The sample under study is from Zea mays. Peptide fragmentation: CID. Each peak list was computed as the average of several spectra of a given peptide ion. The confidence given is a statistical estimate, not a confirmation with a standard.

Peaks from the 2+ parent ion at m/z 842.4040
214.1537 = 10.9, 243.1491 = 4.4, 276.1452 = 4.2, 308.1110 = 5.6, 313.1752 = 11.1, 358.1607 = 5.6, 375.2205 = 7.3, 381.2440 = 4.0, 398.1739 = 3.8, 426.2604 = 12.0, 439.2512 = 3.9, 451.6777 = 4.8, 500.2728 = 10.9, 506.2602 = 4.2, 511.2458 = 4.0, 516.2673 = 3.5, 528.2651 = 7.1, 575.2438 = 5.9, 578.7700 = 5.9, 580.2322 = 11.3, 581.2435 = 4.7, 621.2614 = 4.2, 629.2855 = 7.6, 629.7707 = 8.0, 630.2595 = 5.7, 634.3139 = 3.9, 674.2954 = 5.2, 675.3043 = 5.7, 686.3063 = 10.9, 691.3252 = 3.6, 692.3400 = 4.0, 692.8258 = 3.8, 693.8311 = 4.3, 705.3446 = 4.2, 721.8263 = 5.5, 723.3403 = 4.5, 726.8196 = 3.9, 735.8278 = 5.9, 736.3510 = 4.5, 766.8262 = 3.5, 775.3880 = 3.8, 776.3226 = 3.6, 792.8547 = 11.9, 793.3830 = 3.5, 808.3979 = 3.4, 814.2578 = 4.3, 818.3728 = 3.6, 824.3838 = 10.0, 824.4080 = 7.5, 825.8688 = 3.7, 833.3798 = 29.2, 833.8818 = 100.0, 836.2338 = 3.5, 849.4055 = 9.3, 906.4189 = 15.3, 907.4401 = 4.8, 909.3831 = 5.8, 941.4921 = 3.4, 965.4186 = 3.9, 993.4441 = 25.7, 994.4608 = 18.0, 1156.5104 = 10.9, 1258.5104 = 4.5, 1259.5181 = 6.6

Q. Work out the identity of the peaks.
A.
ion	m/z
y2	276.15
b4	358.16
y3	375.22
b5-NH3	398.17
a6	500.27
y4	506.26
b6-NH3	511.25
b6	528.27
y11++	578.77
y5	634.31
b7-NH3	674.30
b7	691.33
y14++	692.34
y6	705.34
y15-H2O++	726.82
y15++	735.83
y16++	792.85
b9-NH3	818.37
prec-H2O++	833.38
prec-NH3++	833.88
y8	849.41
y9	906.42
y10	993.44
y10 13C	994.46
y11	1156.51

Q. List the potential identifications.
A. VNSGGLYSGGSAQMVEK
ID confidence: 99%

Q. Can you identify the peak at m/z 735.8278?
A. That's y15++ at m/z 735.8278, in other words the last 15 residues (SGGLYSGGSAQMVEK), charge 2+.

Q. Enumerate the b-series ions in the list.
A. b4, b6 and b7.

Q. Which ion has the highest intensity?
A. The ion prec-NH3++ accounts for m/z 833.8818: the whole peptide after loss of ammonia.

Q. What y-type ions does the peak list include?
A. y2, y3, y4, y5, y6, y8, y9, y10, y11, y14, y15 and y16.